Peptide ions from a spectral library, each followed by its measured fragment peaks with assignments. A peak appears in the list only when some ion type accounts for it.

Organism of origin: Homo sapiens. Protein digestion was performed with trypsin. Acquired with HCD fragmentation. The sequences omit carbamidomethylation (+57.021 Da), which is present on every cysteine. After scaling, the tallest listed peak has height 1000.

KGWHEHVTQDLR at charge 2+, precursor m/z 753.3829
288.203   1000 <y2>
110.072   316 <immonium H>
1218.564   265 <b10>
868.463   235 <y7>
175.119   194 <y1>
997.506   168 <y8>
689.333   119 <y11^2>
1134.561   117 <y9>
632.335   113 <y5>
509.265   109 <b4>
874.430   96 <b7>
638.306   91 <b5>
731.408   90 <y6>
610.308   63 <a5>
660.826   59 <y10^2>
372.202   52 <b3>
267.109   48 <int(HE)>
775.363   44 <b6>
621.282   42 <b5-17>
Chance of being right: 0.99

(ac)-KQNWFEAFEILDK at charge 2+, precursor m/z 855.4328
120.081   1000 <immonium F>
262.140   664 <y2>
147.113   526 <y1>
129.102   518 <y1-18>
171.113   431 <b1>
130.086   425 <y1-17>
375.225   342 <y3>
277.119   292 <int(FE)>
348.155   273 <int(FEA)>
488.309   272 <y4>
143.118   238 <a1>
1111.566   198 <y9>
102.055   192 <immonium E>
219.114   175 <int(AF)>
946.446   174 <b7>
159.092   169 <immonium W>
101.072   166 <immonium Q>
835.457   165 <y7>
413.215   132 <b3>
477.200   130 <int(EAFE)>
964.503   119 <y8>
617.348   115 <y5>
1411.685   110 <y11>
299.172   109 <b2>
764.420   109 <y6>
282.145   107 <b2-17>
243.110   106 <int(QN)>
Chance of being right: 0.99